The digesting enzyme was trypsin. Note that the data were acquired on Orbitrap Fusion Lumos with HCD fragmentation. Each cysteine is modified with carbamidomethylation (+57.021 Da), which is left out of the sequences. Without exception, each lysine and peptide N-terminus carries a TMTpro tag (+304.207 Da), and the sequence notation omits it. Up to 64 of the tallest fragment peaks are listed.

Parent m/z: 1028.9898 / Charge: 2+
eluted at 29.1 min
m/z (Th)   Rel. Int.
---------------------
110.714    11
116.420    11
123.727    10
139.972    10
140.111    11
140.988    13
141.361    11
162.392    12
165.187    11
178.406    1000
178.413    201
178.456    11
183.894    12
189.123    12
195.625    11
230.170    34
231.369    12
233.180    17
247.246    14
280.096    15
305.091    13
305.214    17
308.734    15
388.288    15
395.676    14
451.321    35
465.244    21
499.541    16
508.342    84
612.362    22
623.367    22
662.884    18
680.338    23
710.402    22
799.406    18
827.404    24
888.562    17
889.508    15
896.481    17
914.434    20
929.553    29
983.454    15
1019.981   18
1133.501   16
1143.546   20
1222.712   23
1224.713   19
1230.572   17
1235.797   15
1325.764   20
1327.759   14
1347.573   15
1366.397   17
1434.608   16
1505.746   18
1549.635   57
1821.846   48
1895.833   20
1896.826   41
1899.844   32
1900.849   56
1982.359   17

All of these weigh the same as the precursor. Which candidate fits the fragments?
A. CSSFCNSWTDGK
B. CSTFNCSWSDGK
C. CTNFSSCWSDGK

(C)

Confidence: 99%
Assignments: y1 = 451.321, y2 = 508.342, y3 = 623.367, y4 = 710.402, y5 = 896.481, y7 = 1143.546, y8 = 1230.572, b1 = 465.244, b3 = 680.338, b4 = 827.404, b5 = 914.434, b8 = 1347.573, b9 = 1434.608, b10 = 1549.635, b6-H2O = 983.454, a4 = 799.406, precursor-H2O^2 = 1019.981, cleaved tag = 305.214